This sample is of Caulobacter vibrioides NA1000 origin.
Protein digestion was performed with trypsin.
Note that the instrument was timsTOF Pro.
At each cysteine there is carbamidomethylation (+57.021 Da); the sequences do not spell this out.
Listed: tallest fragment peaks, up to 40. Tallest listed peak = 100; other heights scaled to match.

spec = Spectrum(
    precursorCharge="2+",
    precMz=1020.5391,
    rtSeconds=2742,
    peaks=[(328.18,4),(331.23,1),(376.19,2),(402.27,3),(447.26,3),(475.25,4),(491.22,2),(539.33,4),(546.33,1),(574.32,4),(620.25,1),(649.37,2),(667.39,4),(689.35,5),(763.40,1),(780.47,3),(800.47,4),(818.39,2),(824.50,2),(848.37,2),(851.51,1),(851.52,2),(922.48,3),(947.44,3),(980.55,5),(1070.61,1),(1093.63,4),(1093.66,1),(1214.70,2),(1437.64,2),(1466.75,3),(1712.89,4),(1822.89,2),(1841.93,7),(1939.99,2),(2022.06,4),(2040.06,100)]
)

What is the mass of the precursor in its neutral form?
Multiplying (m/z − 1.00728) by 2 gives a neutral mass of 2039.064 Da.

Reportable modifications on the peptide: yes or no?
No, none.

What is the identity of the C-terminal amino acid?
Residue: lysine (K).

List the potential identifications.
VVEFVDEEIEALQHAIAK [99%]

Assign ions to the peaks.
328.18 [b3] | 331.23 [y3] | 376.19 [internal-VEF] | 402.27 [y4] | 447.26 [a4] | 475.25 [b4] | 491.22 [internal-EFVD] | 539.33 [y5] | 546.33 [a5] | 574.32 [b5] | 667.39 [y6] | 689.35 [b6] | 780.47 [y7] | 818.39 [b7] | 851.51 [y8] | 947.44 [b8] | 980.55 [y9] | 1093.63 [y10] | 1466.75 [y13] | 1712.89 [y15] | 1822.89 [b16] | 1841.93 [y16] | 2040.06 [prec]

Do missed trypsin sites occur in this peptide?
None were missed.